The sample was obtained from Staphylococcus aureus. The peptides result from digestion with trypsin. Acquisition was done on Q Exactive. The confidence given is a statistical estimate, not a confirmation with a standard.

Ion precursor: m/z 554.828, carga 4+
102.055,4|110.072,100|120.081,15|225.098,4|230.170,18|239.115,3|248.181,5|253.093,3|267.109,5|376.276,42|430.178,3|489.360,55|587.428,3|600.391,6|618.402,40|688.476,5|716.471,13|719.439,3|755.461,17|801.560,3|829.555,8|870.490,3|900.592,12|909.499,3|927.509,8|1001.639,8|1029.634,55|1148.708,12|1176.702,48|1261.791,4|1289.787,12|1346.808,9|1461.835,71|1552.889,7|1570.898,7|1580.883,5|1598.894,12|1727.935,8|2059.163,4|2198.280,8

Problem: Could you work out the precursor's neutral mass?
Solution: Using (m/z − 1.00728) × 4, the mass is 2215.283 Da.

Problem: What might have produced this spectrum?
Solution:
1) [+229.1629]-K[+229.1629]EIAEFIGDHEIK[+229.1629] | almost certain

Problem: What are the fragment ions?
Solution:
m/z 102.055: E immonium
m/z 110.072: H immonium
m/z 120.081: F immonium
m/z 225.098: int DH-28
m/z 230.170: cleaved tag
m/z 239.115: int HE-28
m/z 253.093: int DH
m/z 267.109: int HE
m/z 376.276: y_1
m/z 489.360: y_2
m/z 587.428: b_1
m/z 600.391: y_3-18
m/z 618.402: y_3
m/z 688.476: a_2
m/z 716.471: b_2
m/z 755.461: y_4
m/z 801.560: a_3
m/z 829.555: b_3
m/z 870.490: y_5
m/z 900.592: b_4
m/z 909.499: y_6-18
m/z 927.509: y_6
m/z 1001.639: a_5
m/z 1029.634: b_5
m/z 1148.708: a_6
m/z 1176.702: b_6
m/z 1261.791: a_7
m/z 1289.787: b_7
m/z 1346.808: b_8
m/z 1461.835: b_9
m/z 1570.898: a_10
m/z 1580.883: b_10-18
m/z 1598.894: b_10
m/z 1727.935: b_11

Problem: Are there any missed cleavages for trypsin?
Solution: 1, after K1.

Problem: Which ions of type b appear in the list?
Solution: b1, b2, b3, b4, b5, b6, b7, b8, b9, b10 and b11.

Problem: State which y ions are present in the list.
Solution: y1, y2, y3, y4, y5 and y6.